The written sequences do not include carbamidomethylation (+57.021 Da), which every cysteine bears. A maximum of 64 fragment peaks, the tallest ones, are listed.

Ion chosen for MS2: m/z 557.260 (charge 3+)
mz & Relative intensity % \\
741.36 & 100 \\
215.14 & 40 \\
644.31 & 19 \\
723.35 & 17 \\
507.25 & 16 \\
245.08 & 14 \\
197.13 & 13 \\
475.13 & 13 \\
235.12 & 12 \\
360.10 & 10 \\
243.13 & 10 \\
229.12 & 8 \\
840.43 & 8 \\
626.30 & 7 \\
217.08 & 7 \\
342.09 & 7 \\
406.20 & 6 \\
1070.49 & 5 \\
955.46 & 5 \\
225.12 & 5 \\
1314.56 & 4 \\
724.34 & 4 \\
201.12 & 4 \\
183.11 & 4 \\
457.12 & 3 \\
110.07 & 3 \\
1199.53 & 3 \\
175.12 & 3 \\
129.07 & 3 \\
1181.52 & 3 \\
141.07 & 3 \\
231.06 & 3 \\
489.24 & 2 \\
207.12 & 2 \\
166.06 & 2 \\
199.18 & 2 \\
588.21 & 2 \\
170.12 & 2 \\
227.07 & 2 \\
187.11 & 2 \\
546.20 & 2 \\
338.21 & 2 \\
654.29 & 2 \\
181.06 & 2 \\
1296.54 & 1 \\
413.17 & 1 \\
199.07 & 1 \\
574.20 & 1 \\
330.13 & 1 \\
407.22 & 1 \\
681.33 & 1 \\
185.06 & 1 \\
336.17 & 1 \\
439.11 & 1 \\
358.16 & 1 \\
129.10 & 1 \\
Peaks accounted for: 175.12 is y1, 406.20 is y4, 507.25 is y5, 644.31 is y6, 741.36 is y7, 840.43 is y8, 955.46 is y9, 1070.49 is y10, 1199.53 is y11, 1314.56 is y12, 243.13 is b2, 489.24 is y5-18, 626.30 is y6-18, 723.35 is y7-18, 724.34 is y7-17, 1181.52 is y11-18, 1296.54 is y12-18, 225.12 is b2-18, 338.21 is b3-18, 215.14 is a2, 197.13 is int VP, 201.12 is int LD-28, 207.12 is int PH-28, 217.08 is int DE-28, 227.07 is int DE-18, 229.12 is int LD, 231.06 is int DD, 235.12 is int PH, 245.08 is int DE, 330.13 is int DDV, 336.17 is int PHT, 342.09 is int DED-18, 358.16 is int LDE, 360.10 is int DED, 475.13 is int DEDD, 110.07 is H immonium
Putative IDs: {"ELLDEDDVPHTGSSR": "99%"}
Chemical formula: C68H108N20O29
Calculated monoisotopic mass: 1668.7591 Da
Explained intensity: 91%
Backbone bonds with an ion: 11 of 14
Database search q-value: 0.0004
From protein: Cyclin-H (LOC118277920, A0A2H1WI10)
Neutral mass: 1668.758 Da

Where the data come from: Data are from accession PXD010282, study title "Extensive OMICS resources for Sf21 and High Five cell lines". Organisms in this study: Spodoptera frugiperda and Trichoplusia ni. For digestion, trypsin was used. Where isotope peaks gave a fragment's charge, it was converted to its singly charged m/z.